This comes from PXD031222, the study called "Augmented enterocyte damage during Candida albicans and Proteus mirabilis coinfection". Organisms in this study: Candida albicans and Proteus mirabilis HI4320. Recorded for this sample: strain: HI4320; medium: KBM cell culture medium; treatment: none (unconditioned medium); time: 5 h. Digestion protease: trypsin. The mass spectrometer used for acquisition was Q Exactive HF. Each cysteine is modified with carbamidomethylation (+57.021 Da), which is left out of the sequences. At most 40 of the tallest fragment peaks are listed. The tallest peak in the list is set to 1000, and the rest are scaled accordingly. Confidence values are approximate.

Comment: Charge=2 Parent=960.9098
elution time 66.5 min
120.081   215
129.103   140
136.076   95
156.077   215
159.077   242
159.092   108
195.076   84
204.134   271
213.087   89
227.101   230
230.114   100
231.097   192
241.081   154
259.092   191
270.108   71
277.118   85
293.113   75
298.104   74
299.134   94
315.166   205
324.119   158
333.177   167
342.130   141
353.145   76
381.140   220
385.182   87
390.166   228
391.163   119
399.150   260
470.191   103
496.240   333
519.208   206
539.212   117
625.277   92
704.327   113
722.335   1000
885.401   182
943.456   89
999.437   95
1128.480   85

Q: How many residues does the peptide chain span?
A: It contains 17 residues.

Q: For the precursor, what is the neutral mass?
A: 1919.805 Da, calculated as (m/z − 1.00728) × 2.

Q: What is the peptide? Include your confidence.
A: EETGASAFENYPEYEGK
Confidence in the match: very high, 99%

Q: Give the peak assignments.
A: 204.134 y2, 333.177 y3, 496.240 y4, 625.277 y5, 722.335 y6, 885.401 y7, 999.437 y8, 1128.480 y9, 259.092 b2, 129.103 y1-18, 315.166 y3-18, 704.327 y6-18, 241.081 b2-18, 342.130 b3-18, 399.150 b4-18, 470.191 b5-18, 231.097 a2, 159.077 TG internal, 227.101 PE internal, 230.114 TGA internal, 277.118 FE internal, 293.113 EY internal, 390.166 YPE internal, 391.163 FEN internal, 519.208 PEYE internal, 120.081 F immonium, 136.076 Y immonium

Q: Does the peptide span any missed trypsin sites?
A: No missed sites.

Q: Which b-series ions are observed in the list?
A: b2.

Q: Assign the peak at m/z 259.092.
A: The signal at m/z 259.092 is annotated b2: the first 2 residues (EE), charge 1+.

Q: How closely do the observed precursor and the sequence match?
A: The error is -0.6 ppm, given a calculated m/z of 960.9103.